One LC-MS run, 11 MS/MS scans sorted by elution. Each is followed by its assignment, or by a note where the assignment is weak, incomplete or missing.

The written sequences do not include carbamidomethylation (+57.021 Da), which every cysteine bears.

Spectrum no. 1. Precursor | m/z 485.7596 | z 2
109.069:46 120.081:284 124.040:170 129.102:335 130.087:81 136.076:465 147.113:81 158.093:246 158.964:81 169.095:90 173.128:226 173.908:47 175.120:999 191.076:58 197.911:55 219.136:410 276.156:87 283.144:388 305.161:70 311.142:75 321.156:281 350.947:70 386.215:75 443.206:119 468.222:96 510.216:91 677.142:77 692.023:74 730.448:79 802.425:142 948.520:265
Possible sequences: unidentified

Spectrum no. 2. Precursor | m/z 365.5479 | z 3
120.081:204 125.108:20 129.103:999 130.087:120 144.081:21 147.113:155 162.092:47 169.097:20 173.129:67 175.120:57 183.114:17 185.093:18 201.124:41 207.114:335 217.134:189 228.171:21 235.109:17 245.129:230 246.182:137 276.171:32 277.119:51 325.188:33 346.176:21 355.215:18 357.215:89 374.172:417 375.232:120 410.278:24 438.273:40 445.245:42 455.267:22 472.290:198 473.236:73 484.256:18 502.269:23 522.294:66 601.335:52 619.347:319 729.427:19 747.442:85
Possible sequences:
1) KVFTPVFEK	probable
2) LSFKPFEVK	unlikely
More than one sequence is compatible with the scan.
Mods: none
Monoisotopic mass: 1093.6172 Da
Error: +4.3 ppm
Assigned peaks (first sequence): y1 at 147.113 | y4 at 522.294 | y5 at 619.347 | b2 at 228.171 | y1-H2O at 129.103 | y1-NH3 at 130.087 | y5-H2O at 601.335 | FTP internal at 346.176 | VFTP internal at 445.245 | imm F at 120.081

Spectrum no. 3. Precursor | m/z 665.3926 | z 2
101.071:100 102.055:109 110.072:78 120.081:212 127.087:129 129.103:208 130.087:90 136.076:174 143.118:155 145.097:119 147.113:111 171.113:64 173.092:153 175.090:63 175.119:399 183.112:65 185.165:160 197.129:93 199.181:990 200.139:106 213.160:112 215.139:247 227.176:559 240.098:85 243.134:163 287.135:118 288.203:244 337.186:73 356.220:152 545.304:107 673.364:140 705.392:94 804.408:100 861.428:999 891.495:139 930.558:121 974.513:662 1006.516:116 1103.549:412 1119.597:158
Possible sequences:
1) TANIGGSILAVSVK	likely
Assigned peaks: y1 at 147.113 | y10 at 930.558 | b2 at 173.092 | b3 at 287.135 | y1-H2O at 129.103 | y1-NH3 at 130.087 | a2 at 145.097
Looks chimeric with: LLELGMQQEIR, 2+, precursor 665.37. Ions: y1 at 175.119 | b2 at 227.176 | y2 at 288.203 | b3 at 356.220 | y4 at 545.304 | y5 at 673.364 | y6 at 804.408 | y7 at 861.428 | y8 at 974.513 | y9 at 1103.549

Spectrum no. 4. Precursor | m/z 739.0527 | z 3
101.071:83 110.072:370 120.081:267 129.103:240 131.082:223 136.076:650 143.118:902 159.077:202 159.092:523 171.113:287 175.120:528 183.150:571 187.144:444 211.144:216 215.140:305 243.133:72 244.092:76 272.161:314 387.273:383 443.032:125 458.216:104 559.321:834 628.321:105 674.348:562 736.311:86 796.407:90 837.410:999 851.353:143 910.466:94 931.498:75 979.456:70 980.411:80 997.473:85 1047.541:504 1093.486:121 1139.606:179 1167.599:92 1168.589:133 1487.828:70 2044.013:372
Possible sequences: no reliable match

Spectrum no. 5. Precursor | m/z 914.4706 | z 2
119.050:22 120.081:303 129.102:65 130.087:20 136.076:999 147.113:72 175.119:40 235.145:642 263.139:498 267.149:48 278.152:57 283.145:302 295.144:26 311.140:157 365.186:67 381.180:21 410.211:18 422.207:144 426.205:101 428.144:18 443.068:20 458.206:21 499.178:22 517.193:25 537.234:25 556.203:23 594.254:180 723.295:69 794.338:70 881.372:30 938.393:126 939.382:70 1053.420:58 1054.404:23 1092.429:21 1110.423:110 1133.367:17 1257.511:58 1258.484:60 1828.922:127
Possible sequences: unassigned

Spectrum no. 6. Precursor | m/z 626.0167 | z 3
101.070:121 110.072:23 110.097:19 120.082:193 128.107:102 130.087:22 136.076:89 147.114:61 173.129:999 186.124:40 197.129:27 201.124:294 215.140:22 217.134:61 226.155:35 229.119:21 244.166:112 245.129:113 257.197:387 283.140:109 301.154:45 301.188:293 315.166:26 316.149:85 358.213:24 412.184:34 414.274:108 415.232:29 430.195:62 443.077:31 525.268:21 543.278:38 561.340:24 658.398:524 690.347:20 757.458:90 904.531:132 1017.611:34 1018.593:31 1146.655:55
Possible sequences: no confident match

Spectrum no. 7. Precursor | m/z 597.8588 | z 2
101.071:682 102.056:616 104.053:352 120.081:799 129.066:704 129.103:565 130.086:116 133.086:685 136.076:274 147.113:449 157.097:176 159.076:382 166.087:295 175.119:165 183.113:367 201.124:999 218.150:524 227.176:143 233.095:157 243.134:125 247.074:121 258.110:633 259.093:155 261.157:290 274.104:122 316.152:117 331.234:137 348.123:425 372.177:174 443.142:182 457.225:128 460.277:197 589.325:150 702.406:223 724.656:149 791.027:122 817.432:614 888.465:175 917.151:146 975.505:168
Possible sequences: not identified
Part of the spectrum fits: GAEVTMDISADLEELAK, 3+, precursor 597.96. Ions: b2 at 129.066 | y1 at 147.113 | y2 at 218.150 | b3 at 258.110 | y3 at 331.234 | y4 at 460.277 | y6 at 702.406 | y7 at 817.432 | y8 at 888.465 | y9 at 975.505

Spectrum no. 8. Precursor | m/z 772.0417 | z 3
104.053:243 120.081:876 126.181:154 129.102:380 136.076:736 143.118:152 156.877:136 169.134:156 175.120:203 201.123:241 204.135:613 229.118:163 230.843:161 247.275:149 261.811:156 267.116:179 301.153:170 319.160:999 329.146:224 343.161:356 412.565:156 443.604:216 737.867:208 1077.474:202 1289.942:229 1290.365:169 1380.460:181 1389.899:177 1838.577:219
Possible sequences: none found

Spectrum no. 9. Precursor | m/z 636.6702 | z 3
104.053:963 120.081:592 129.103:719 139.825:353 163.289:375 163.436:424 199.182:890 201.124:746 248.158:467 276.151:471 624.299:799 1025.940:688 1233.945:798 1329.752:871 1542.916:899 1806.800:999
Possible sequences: unidentified

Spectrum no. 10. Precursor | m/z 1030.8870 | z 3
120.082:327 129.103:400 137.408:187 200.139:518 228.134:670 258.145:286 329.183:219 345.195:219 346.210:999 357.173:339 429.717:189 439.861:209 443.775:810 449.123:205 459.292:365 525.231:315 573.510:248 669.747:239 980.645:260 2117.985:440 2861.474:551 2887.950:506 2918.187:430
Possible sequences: unknown

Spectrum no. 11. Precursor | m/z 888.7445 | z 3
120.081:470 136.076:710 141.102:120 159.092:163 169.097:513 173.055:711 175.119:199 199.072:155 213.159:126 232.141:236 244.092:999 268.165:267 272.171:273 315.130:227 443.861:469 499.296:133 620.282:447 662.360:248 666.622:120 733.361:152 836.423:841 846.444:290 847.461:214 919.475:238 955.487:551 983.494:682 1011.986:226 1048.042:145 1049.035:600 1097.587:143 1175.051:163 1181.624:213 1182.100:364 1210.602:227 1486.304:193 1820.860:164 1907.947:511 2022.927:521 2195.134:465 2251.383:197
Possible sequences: no reliable match

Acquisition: Sample conditions: material: cell pellet. Digestion protease: trypsin. Note that the instrument was Q Exactive.